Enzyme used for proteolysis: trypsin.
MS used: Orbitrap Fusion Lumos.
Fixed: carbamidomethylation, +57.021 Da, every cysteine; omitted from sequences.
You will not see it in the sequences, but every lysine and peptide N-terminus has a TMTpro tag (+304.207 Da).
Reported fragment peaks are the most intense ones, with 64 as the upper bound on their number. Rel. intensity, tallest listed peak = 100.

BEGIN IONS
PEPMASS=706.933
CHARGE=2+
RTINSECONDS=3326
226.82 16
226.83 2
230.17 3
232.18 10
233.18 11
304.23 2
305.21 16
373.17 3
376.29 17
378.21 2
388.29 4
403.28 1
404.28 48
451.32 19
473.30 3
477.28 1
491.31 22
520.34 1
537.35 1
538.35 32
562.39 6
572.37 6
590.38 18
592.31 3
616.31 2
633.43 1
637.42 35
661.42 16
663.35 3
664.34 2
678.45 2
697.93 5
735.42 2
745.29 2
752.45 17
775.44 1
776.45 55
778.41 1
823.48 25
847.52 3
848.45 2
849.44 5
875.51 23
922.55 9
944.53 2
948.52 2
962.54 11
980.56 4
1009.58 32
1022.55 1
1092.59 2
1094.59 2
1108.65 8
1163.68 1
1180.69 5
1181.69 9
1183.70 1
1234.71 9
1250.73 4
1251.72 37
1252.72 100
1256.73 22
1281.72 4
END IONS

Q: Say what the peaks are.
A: y1 +K = 451.32; y2 +S = 538.35; y3 +V = 637.42; y4 +D = 752.45; y5 +A = 823.48; y6 +V = 922.55; y7 +S = 1009.58; b1 +V = 404.28; b2 +S = 491.31; b3 +V = 590.38; b4 +A = 661.42; b5 +D = 776.45; b6 +V = 875.51; b7 +S = 962.54; y2-H2O = 520.34; y4-NH3 = 735.42; b2-H2O = 473.30; b3-H2O = 572.37; b7-H2O = 944.53; a1 = 376.29; a3 = 562.39; a4 = 633.43; a6 = 847.52; precursor-H2O^2 = 697.93; internal SVAD = 373.17; whole tag = 305.21

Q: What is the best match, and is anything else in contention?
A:
1. VSVADVSK, probability 0.99

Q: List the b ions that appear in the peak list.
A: b1, b2, b3, b4, b5, b6 and b7.

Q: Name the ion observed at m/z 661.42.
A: The ion b4 accounts for m/z 661.42: the first 4 residues (VSVA), charge 1+.